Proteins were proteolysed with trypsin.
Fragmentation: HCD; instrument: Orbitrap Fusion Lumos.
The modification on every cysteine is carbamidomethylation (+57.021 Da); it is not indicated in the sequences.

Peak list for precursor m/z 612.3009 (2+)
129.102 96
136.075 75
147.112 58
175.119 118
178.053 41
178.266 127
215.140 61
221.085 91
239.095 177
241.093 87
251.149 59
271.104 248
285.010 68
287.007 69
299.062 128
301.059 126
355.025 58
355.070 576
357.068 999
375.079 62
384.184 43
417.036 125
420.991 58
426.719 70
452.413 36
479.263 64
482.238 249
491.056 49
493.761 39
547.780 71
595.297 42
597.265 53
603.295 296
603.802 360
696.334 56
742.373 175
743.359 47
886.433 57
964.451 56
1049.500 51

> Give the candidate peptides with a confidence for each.
ELERVDSGYR 99%

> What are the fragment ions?
- y1, 175.119
- y4, 482.238
- y5, 597.265
- y6, 696.334
- y7 2+, 426.719
- y9 2+, 547.780
- b6, 742.373
- b8, 886.433
- b9, 1049.500
- y8-NH3, 964.451
- a2, 215.140
- precursor-H2O 2+, 603.295
- precursor-NH3 2+, 603.802
- imm. Y, 136.075

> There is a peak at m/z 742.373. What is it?
m/z 742.373 is labelled b6, which refers to the first 6 residues (ELERVD), charge 1+.

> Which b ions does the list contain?
b6, b8 and b9.

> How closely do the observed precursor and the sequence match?
Computed m/z 612.3044, giving -5.7 ppm error.